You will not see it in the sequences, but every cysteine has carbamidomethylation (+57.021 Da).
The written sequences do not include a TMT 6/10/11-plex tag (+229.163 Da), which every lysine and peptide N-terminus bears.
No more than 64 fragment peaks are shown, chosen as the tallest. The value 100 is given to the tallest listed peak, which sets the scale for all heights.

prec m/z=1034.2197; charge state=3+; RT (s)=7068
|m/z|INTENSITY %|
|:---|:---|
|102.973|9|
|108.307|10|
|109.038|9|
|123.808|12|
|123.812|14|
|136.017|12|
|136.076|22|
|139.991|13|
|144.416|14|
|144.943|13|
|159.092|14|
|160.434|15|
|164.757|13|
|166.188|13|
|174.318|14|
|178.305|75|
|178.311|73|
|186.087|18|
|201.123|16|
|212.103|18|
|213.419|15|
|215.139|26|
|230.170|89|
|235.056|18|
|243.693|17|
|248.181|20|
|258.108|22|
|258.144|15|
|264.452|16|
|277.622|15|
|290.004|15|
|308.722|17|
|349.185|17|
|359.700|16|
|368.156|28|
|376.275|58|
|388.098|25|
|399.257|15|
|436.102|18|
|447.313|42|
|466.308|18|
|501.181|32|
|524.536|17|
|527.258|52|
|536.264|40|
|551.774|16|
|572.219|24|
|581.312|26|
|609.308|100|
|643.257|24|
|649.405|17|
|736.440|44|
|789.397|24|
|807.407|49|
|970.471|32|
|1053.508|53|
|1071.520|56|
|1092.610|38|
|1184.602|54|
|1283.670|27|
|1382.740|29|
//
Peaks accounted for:
- 609.308: b(3)
- 230.170: tag ion
- 376.275: y(1)
- 1071.520: b(7)
- 1184.602: b(8)
- 1053.508: b(7)-H2O
- 807.407: b(5)
- 736.440: y(5)
- 447.313: y(2)
- 1092.610: y(9)
- 970.471: b(6)
- 1382.740: b(10)
- 1283.670: b(9)
- 581.312: a(3)
- 215.139: internal TL
- 789.397: b(5)-H2O
- 136.076: immonium Y
- 258.108: internal AAD
- 186.087: internal QG
- 649.405: y(4)
- 201.123: internal LS
- 258.144: internal GLS
Sequences that fit:
1. ESYPTYTLVVQAADLQGEGLSTTAK (prob. 99%)
Modified residues: only the fixed ones
Calculated monoisotopic mass: 3099.6382 Da
Error: -0.3 ppm
Share of listed intensity explained: 51%
Bond coverage: 12 of 24
Organism: Mus musculus
Residues the ladder does not order: E1-Y3, P4-T5, Q11-Q16, G17-L20

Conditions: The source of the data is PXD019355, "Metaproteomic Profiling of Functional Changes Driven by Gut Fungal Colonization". Species sampled: Mus musculus. Sample details: material: jejunal tissue. Protease for the digest: trypsin. Instrument and fragmentation method: Orbitrap Fusion Lumos, HCD.